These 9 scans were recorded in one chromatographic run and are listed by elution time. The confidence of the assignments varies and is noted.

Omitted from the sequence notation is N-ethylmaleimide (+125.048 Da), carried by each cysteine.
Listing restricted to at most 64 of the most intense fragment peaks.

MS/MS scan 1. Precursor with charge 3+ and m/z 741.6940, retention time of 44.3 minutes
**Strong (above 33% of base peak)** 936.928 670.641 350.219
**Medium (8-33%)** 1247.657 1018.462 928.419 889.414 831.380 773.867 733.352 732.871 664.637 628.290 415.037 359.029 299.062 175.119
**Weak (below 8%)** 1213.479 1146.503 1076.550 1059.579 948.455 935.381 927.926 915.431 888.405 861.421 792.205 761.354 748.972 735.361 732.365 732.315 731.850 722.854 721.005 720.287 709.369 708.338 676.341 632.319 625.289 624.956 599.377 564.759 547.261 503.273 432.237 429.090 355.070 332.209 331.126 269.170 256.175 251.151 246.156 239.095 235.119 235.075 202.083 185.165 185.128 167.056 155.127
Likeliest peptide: VLHPNN(+0.98)GGASKQEQEEAWAR as its M+1 isotope, 90%
Fragment annotation:
- 936.928: y17^2
- 350.219: b3
- 670.641: y18^3
- 773.867: y14^2
- 1018.462: y8
- 889.414: y7
- 831.380: y15^2
- 928.419: y17-NH3^2
- 175.119: y1
- 888.405: y16^2
- 735.361: prec-H2O^3
- 503.273: y4
- 708.338: y12-NH3^2
- 625.289: y17^3 13C
- 761.354: y6
- 676.341: b6
- 332.209: b3-H2O
- 927.926: y17-H2O^2
- 861.421: b9
- 624.956: y17^3
- 948.455: b10
- 564.759: y9-H2O^2
- 235.119: internal HP
- 632.319: y5
- 251.151: internal LH
- 246.156: y2
- 185.165: a2
- 1076.550: b11
- 432.237: y3

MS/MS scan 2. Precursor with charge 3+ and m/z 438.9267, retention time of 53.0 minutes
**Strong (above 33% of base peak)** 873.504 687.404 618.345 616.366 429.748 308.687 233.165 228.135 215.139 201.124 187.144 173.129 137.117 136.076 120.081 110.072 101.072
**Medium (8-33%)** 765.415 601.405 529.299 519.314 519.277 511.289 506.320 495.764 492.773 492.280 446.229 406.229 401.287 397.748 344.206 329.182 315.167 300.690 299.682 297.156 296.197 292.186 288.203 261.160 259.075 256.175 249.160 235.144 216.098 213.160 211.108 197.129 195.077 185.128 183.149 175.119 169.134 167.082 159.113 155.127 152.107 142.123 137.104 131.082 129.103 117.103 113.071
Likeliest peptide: LTVQSVAPINHK(+8.01), 99%
Fragment annotation:
- 616.366: y5
- 308.687: y5^2
- 187.144: a2
- 110.072: immonium H
- 687.404: y6
- 215.139: b2
- 101.072: immonium Q
- 873.504: y8
- 137.117: y1-H2O
- 155.127: y1
- 511.289: b5-H2O
- 492.773: y9-NH3^2
- 197.129: b2-H2O
- 492.280: y9-H2O^2
- 292.186: y2
- 406.229: y3
- 344.206: y6^2
- 297.156: internal VQS-H2O
- 529.299: b5
- 296.197: b3-H2O
- 315.167: internal VQS
- 519.314: y4
- 329.182: internal TVQ

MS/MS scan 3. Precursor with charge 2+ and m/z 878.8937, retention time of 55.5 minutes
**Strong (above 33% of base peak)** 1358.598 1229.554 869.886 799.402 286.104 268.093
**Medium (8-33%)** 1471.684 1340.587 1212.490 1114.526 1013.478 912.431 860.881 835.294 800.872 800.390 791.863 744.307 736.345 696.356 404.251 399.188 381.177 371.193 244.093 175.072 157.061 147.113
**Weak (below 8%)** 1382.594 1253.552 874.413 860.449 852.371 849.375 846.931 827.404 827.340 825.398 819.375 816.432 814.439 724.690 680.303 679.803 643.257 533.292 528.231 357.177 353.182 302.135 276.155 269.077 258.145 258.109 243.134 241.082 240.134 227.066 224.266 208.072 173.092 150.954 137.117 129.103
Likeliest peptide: (+42.01)-DQIEDTTSEYEKEK, 65%
Fragment annotation:
- 286.104: b2
- 869.886: prec-H2O^2
- 1358.598: y11
- 1229.554: y10
- 268.093: b2-H2O
- 399.188: b3
- 1114.526: y9
- 1013.478: y8
- 1471.684: y12
- 791.863: y13-NH3^2
- 912.431: y7
- 736.345: y12^2
- 696.356: y5
- 404.251: y3
- 147.113: y1
- 381.177: b3-H2O
- 371.193: a3
- 1340.587: y11-H2O
- 744.307: b6
- 276.155: y2
- 129.103: y1-H2O
- 258.109: a2
- 533.292: y4
- 528.231: b4
- 825.398: y6
- 680.303: y11^2 13C
- 679.803: y11^2
- 243.134: internal IE
- 258.145: y2-H2O
- 827.340: b7-H2O
- 643.257: b5
- 269.077: b2-NH3

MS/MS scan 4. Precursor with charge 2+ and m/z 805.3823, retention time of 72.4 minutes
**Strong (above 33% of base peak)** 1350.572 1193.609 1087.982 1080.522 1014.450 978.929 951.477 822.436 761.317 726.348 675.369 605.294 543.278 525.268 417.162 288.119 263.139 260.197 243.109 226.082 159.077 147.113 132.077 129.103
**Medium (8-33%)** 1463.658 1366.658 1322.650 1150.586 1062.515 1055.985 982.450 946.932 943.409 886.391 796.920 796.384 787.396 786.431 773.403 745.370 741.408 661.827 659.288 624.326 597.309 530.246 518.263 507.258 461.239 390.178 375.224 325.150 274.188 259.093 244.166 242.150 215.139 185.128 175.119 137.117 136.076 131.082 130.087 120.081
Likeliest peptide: SAEEIEEFGKDDLK, 99%
Fragment annotation:
- 260.197: y2
- 1080.522: y9
- 417.162: b4
- 1350.572: b12
- 129.103: y1-H2O
- 147.113: y1
- 1193.609: y10
- 159.077: b2
- 288.119: b3
- 951.477: y8
- 822.436: y7
- 675.369: y6
- 726.348: y12^2
- 259.093: internal EE
- 796.384: prec-H2O^2
- 120.081: immonium F
- 131.082: a2
- 130.087: y1-NH3
- 1322.650: y11
- 530.246: b5
- 661.827: y11^2
- 1062.515: y9-H2O
- 375.224: y3
- 1463.658: b13
- 597.309: y10^2
- 659.288: b6

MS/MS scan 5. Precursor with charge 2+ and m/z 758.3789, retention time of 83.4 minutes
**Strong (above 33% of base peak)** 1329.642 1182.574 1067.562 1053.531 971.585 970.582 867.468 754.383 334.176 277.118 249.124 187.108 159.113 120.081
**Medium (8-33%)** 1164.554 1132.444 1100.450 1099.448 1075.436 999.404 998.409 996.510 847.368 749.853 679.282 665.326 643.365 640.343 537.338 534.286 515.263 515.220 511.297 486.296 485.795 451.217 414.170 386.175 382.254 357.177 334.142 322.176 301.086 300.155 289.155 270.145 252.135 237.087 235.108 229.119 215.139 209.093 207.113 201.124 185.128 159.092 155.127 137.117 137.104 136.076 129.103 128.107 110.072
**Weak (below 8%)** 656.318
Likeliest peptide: SVFEGELNEENLK(+8.01), 99%
Fragment annotation:
- 1053.531: y9
- 120.081: immonium F
- 159.113: a2
- 334.176: b3
- 187.108: b2
- 277.118: internal FE
- 1182.574: y10
- 867.468: y7
- 249.124: internal FE-CO
- 1329.642: y11
- 754.383: y6
- 665.326: y11^2
- 155.127: y1
- 996.510: y8
- 357.177: internal ELN
- 382.254: y3
- 334.142: internal FEG
- 511.297: y4
- 137.117: y1-H2O
- 300.155: internal GEL
- 1164.554: y10-H2O
- 640.343: y5
- 656.318: y11-H2O^2

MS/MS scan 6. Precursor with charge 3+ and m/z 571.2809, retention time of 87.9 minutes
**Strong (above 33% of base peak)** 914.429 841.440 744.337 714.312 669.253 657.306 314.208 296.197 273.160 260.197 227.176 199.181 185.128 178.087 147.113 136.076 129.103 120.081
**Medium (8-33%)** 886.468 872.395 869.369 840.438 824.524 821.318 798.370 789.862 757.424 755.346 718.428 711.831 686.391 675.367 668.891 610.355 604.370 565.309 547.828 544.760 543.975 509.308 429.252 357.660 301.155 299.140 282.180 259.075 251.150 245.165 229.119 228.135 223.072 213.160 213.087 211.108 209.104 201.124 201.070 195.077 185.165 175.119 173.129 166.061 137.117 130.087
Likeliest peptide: VQIHTFNQSCFPR(+10.01), 99%
Fragment annotation:
- 744.337: y5
- 120.081: immonium F
- 657.306: y4
- 185.128: y1
- 228.135: b2
- 282.180: y2
- 429.252: y3
- 755.346: b12-H2O^2
- 840.438: b7
- 211.108: b2-NH3
- 798.370: y12-NH3^2
- 872.395: y6

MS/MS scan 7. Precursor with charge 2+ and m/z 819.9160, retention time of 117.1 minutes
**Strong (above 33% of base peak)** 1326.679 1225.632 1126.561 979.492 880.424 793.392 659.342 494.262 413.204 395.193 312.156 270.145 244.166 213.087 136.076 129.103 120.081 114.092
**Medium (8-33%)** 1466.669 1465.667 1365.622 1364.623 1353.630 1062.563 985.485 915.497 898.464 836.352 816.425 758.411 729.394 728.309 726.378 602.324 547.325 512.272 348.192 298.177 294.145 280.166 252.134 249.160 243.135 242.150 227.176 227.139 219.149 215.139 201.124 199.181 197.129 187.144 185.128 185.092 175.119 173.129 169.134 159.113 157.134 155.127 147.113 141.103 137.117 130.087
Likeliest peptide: DPVTVFVSPGM(+15.99)TFPK as its M+1 isotope, 95%
Fragment annotation:
- 395.193: b4-H2O
- 1126.561: y10
- 880.424: y8
- 494.262: b5-H2O
- 120.081: immonium F
- 413.204: b4
- 312.156: b3
- 979.492: y9
- 793.392: y7
- 1326.679: y12
- 213.087: b2
- 1225.632: y11
- 659.342: b6
- 244.166: y2
- 129.103: y1-H2O
- 1062.563: y10-CH4SO
- 201.124: internal VT
- 185.092: a2
- 280.166: internal PVT-H2O
- 147.113: y1
- 197.129: internal PV
- 512.272: b5
- 816.425: y8-CH4SO
- 173.129: internal VT-CO
- 758.411: b7
- 729.394: y7-CH4SO
- 348.192: internal TVF
- 915.497: y9-CH4SO
- 169.134: internal PV-CO
- 298.177: internal PVT
- 227.139: y2-NH3
- 130.087: y1-NH3
- 294.145: b3-H2O

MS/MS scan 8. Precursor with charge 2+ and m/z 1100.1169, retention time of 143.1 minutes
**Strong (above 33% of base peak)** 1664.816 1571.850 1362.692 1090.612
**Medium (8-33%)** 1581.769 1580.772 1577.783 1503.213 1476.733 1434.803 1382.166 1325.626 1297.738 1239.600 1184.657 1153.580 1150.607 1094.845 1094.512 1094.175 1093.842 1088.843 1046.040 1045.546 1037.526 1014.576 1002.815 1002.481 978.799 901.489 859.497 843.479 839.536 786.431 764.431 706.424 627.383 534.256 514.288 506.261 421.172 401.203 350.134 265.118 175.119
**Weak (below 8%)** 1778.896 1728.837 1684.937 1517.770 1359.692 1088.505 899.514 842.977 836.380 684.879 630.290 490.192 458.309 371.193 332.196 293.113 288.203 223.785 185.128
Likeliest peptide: ETVAILHHIETDLVPIIER as its M+1 isotope, 98%
Fragment annotation:
- 1090.612: prec-H2O^2
- 1571.850: b14
- 1434.803: y12
- 175.119: y1
- 786.431: b14^2
- 1297.738: y11
- 839.536: y7
- 901.489: b8
- 1184.657: y10
- 764.431: b7
- 1014.576: b9
- 514.288: b5
- 401.203: b4
- 843.479: y14^2 13C
- 1684.937: y14
- 899.514: y15^2
- 1359.692: b12
- 842.977: y14^2

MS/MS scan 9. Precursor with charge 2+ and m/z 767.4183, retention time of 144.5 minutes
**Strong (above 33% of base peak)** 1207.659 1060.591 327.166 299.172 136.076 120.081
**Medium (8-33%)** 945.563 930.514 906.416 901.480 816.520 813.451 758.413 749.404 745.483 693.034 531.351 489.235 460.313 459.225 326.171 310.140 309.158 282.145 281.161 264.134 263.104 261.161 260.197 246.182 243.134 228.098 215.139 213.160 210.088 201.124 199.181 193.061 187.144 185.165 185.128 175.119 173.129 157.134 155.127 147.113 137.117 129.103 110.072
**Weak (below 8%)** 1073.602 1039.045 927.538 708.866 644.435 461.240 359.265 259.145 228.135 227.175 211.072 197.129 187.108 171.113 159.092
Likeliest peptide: (+42.01)-QGVFDEATIATVLK, 60%
Fragment annotation:
- 120.081: immonium F
- 1207.659: y11
- 299.172: a3
- 327.166: b3
- 1060.591: y10
- 129.103: y1-H2O
- 816.520: y8
- 210.088: b2-H2O
- 228.098: b2
- 945.563: y9
- 147.113: y1
- 745.483: y7
- 531.351: y5
- 309.158: b3-H2O
- 201.124: internal TV
- 185.128: internal IA
- 185.165: internal VL-CO
- 173.129: internal TV-CO
- 758.413: prec-H2O^2
- 260.197: y2
- 460.313: y4
- 310.140: b3-NH3
- 157.134: internal IA-CO
- 215.139: internal TI
- 263.104: internal FD
- 213.160: internal VL
- 187.144: internal TI-CO
- 197.129: internal TI-H2O
- 359.265: y3
- 211.072: b2-NH3
- 644.435: y6

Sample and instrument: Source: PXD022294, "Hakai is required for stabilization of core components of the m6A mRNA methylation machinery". The analysed material came from Drosophila melanogaster. Sample conditions: strain: S2R+; material: cells; silac mix: Hakai knockdown (heavy) vs lacZ control knockdown (light), forward. Protease for the digest: trypsin. Which instrument and fragmentation? Q Exactive Plus and HCD.